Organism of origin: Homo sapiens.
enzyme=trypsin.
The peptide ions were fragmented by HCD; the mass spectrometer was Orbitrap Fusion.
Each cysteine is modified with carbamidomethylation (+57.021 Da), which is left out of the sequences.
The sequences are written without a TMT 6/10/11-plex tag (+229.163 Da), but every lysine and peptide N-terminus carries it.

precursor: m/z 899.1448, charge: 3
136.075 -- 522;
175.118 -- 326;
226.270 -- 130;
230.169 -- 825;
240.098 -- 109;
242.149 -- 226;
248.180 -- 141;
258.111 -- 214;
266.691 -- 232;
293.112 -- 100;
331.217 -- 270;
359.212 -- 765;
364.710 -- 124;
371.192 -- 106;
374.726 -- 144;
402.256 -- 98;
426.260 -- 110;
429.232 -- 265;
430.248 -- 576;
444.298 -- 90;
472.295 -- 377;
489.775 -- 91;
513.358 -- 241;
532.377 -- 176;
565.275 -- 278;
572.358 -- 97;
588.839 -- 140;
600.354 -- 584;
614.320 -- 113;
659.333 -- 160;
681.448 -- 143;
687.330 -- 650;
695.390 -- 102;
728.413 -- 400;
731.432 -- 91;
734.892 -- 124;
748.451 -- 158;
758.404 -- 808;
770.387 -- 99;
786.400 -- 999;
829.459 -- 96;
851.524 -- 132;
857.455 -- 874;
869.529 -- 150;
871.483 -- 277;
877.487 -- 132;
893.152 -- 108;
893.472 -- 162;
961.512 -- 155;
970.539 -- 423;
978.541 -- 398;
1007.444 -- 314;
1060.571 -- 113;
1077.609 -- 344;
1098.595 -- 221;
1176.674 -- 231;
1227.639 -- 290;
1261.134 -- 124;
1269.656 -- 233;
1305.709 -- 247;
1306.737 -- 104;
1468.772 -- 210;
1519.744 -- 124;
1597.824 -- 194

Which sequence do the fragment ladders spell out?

Precursor (3+) at m/z 899.1448: neutral mass 2694.413 Da.

y series, C-terminal residue first, counted from water plus a proton (19.018):
y1 175.118: +156.100 = R
y2 532.377: +357.259 = K(+229.16)
y4 748.451: +216.074 = perhaps D + T, or E + S (order unknown)
y5 877.487: +129.036 = E
y6 978.541: +101.054 = T
y7 1077.609: +99.068 = V
y8 1176.674: +99.065 = V
y9 1305.709: +129.035 = E
y10 1468.772: +163.063 = Y
y11 1597.824: +129.052 = E
Mass difference, last y ion to MH+: 1097.60 = residues not identified by this step

b series, reading in from the N-terminus, initial value a proton (1.007):
b1 359.212: +358.205 = E with the terminal +229.16
b2 472.295: +113.083 = L/I
b3 600.354: +128.059 = Q
b4 728.413: +128.059 = Q
b5 857.455: +129.042 = E
b6 970.539: +113.084 = L/I
b7 1098.595: +128.056 = Q
b8 1227.639: +129.044 = E
b10 1519.744: +292.105 = perhaps E + Y (order unknown)

Partial sequence: ELQQELQEYEVVTE[216.074 Da]KR. Mass does not tell L from I, so L stands for either.

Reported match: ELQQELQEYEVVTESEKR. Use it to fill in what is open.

- SE: calculated 216.075, observed 216.074
Calculated mass 2694.412 Da; observed 2694.413 Da.

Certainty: 0.99
Identified fragments: 857.46 = b(5) | 230.17 = whole tag | 359.21 = b(1) | 600.35 = b(3) | 430.25 = y(5)-H2O²⁺ | 136.08 = imm Y | 970.54 = b(6) | 728.41 = b(4) | 978.54 = y(6) | 472.30 = b(2) | 1077.61 = y(7) | 175.12 = y(1) | 1227.64 = b(8) | 331.22 = y(3)²⁺ | 429.23 = internal-EVVT | 1305.71 = y(9) | 266.69 = y(2)²⁺ | 1176.67 = y(8) | 242.15 = internal-LQ | 1098.60 = b(7) | 1468.77 = y(10) | 1597.82 = y(11) | 532.38 = y(2) | 893.47 = precursor-NH3³⁺ | 748.45 = y(4) | 961.51 = y(6)-NH3 | 374.73 = y(4)²⁺ | 588.84 = y(8)²⁺ | 877.49 = y(5) | 1519.74 = b(10) | 734.89 = y(10)²⁺ | 1060.57 = y(7)-NH3 | 893.15 = precursor-H2O³⁺ | 371.19 = internal-QEL | 293.11 = internal-EY | 572.36 = a(3) | 829.46 = a(5) | 489.78 = y(6)²⁺ | 731.43 = y(4)-NH3 | 444.30 = a(2)